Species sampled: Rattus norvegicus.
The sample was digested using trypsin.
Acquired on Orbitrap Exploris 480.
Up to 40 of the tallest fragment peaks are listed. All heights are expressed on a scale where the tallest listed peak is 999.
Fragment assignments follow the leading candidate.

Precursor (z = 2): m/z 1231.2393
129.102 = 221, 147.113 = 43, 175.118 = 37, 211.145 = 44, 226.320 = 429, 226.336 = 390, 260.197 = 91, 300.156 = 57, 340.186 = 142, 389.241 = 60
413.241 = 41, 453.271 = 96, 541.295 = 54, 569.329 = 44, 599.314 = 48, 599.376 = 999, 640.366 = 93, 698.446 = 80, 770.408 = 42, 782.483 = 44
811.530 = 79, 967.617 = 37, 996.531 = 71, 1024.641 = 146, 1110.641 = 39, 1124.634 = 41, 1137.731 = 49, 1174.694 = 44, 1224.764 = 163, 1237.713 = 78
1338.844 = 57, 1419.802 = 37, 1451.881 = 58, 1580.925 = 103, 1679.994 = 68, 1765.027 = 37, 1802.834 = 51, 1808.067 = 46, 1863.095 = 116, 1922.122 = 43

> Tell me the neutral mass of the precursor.
(m/z − 1.00728) × 2 = 2460.464 Da.

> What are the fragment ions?
129.102,y1-18
147.113,y1
211.145,int PL
260.197,y2
300.156,int PTT
340.186,int PLE
389.241,y3
413.241,int PTTL
453.271,int PLEL
541.295,int PTTLQ
599.376,y5
640.366,int PTTLQV
698.446,y6
782.483,b7
811.530,y7
967.617,y9
1024.641,y10
1110.641,y21^2+
1124.634,b10
1137.731,y11
1174.694,y22^2+
1224.764,y12
1237.713,b11
1451.881,y14
1580.925,y15
1679.994,y16
1808.067,y17
1863.095,b18

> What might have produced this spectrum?
#1 IKPTTLQVENISIGGVLVPLELK	0.99